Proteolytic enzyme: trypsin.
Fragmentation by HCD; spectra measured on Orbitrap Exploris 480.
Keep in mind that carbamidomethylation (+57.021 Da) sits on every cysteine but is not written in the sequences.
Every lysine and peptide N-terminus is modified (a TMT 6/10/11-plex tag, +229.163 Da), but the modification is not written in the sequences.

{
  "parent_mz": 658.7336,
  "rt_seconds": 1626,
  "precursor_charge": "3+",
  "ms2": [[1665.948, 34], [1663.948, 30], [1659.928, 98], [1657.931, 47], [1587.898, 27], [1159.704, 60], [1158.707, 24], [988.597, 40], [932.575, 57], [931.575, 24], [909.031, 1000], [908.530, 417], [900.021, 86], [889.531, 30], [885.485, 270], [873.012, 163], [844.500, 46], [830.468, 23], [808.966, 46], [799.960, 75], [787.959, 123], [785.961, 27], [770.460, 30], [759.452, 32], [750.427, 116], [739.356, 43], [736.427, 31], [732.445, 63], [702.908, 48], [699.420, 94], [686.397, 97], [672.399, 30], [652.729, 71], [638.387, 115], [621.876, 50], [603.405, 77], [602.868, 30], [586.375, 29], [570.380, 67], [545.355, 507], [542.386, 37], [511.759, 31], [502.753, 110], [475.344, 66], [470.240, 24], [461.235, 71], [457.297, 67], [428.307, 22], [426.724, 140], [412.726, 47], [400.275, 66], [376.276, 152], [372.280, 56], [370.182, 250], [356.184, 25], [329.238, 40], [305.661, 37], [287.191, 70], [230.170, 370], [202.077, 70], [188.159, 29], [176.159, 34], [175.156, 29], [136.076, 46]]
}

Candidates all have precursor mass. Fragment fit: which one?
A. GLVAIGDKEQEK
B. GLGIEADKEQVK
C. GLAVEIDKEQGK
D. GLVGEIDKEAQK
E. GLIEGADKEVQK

Option: B; peptide: GLGIEADKEQVK.

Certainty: very strong
Peak annotations: {"230.170": "intact tag", "287.191": "b1", "372.280": "a2", "376.276": "y1", "400.275": "b2", "457.297": "b3", "475.344": "y2", "542.386": "a4", "545.355": "y5^2", "570.380": "b4", "586.375": "y3-NH3", "602.868": "y6^2", "603.405": "y3", "621.876": "b8^2", "638.387": "y7^2", "652.729": "precursor-H2O^3", "686.397": "b9^2", "699.420": "b5", "702.908": "y8^2", "732.445": "y4", "750.427": "b10^2", "759.452": "y9^2", "770.460": "b6", "787.959": "y10^2", "799.960": "b11^2", "844.500": "y11^2", "885.485": "b7"}